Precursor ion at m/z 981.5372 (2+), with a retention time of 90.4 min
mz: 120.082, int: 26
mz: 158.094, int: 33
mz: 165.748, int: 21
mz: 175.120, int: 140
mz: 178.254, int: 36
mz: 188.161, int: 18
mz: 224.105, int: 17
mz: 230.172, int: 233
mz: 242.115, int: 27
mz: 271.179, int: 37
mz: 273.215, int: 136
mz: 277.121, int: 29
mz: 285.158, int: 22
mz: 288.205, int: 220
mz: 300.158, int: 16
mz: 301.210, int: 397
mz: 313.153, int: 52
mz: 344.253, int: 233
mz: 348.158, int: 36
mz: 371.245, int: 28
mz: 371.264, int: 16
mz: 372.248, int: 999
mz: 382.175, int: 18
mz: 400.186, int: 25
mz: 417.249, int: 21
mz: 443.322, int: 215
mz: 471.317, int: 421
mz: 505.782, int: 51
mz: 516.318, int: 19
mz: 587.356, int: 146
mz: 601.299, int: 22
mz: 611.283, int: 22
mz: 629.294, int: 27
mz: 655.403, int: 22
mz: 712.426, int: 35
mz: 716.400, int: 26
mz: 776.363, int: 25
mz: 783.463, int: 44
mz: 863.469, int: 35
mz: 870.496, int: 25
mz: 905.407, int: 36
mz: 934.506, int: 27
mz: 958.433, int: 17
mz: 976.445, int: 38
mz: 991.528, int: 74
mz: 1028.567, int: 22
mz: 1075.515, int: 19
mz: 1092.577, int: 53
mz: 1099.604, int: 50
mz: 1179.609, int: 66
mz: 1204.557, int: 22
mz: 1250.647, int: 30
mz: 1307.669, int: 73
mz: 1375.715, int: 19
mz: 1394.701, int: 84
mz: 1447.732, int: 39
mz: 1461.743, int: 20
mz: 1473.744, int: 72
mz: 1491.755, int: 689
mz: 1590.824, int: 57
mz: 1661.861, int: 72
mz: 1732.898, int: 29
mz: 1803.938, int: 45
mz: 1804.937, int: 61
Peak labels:
372.25  b(2)
1491.76  y(15)
471.32  b(3)
301.21  b(1)
230.17  cleaved tag
344.25  a(2)
288.21  y(2)
443.32  a(3)
587.36  y(5)
175.12  y(1)
273.22  a(1)
1394.70  y(14)
991.53  y(9)
1307.67  y(13)
1473.74  y(15)-H2O
1661.86  y(17)
1179.61  y(11)
1590.82  y(16)
1092.58  y(10)
313.15  PSGA internal
1099.60  b(11)
783.46  b(7)
271.18  y(2)-NH3
348.16  AFE internal
712.43  b(6)
863.47  y(7)
158.09  y(1)-NH3
1250.65  y(12)
277.12  FE internal
242.12  PSG internal
934.51  y(8)
120.08  F immonium
716.40  y(6)
400.19  PSGAS internal
870.50  b(8)
655.40  b(5)
1028.57  b(10)
417.25  y(3)
1375.72  b(13)
516.32  y(4)
224.11  PSG-H2O internal
300.16  EAV internal
Proposed sequence: [+229.1629]-AAVPSGASTGAFEAVELR
ID confidence: 99%
Bonds covered: 17 of 17 | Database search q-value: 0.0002 | Protein's organism: Desulfitobacterium hafniense

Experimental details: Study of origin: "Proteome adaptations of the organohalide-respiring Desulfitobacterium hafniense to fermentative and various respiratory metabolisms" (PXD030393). The sample is from Desulfitobacterium hafniense DCB-2. Experimental condition: strain: DCB-2; material: cells; extract: OFF-Gel peptide fraction; fraction: 01. Enzyme: trypsin. MS2 spectra: HCD, acquired on Orbitrap Fusion Lumos.